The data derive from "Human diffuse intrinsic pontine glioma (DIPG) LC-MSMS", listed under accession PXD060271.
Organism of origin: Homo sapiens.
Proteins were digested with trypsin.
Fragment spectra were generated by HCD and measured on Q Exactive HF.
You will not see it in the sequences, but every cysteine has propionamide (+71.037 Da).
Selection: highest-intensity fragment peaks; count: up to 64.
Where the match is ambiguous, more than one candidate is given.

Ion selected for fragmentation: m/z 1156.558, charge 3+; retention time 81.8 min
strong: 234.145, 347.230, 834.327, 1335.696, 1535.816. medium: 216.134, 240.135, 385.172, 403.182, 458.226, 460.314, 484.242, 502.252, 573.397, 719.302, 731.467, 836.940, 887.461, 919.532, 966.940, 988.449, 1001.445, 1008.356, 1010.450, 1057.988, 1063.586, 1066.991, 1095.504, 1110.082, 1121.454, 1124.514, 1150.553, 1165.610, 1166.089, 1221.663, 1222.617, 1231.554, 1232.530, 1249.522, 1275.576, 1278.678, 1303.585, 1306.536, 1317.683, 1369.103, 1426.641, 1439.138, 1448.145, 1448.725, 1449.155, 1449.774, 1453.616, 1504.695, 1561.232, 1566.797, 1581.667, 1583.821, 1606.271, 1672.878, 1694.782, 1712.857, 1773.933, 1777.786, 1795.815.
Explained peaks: y(2) (234.145), y(3) (347.230), y(4) (460.314), y(5) (573.397), y(7) (731.467), y(9) (919.532), y(11) (1063.586), y(13) (1221.663), y(14) (1278.678), y(15) (1335.696), y(17) (1535.816), y(18) (1672.878), y(18)^2+ (836.940), y(19) (1773.933), y(19)^2+ (887.461), y(23)^2+ (1110.082), y(26)^2+ (1317.683), b(4) (458.226), b(6) (719.302), b(7) (834.327), b(9) (1121.454), b(10) (1249.522), b(11) (1306.536), b(12) (1453.616), b(13) (1581.667), b(15) (1795.815), b(16)^2+ (966.940), b(17)^2+ (1010.450), b(18)^2+ (1066.991), b(19)^2+ (1095.504), b(23)^2+ (1231.554), b(25)^2+ (1303.585), b(26)^2+ (1369.103), b(28)^2+ (1448.145), b(29)^2+ (1504.695), b(30)^2+ (1561.232), y(2)-18 (216.134), y(24)-17^2+ (1165.610), b(2)-18 (240.135), b(15)-18 (1777.786), b(17)-18^2+ (1001.445), b(18)-18^2+ (1057.988), b(28)-18^2+ (1439.138), prec-18^3+ (1150.553)
Rank 1: KEAESCDCLQGFQLTHSLGGGTGSGMGTLLISK (low); alternatively KEAESCDCLQGFQLTHSLGGGTGSGMGTLLLSK (low)
I/L variants: identical fragment masses.
Measured neutral mass: 3466.652 Da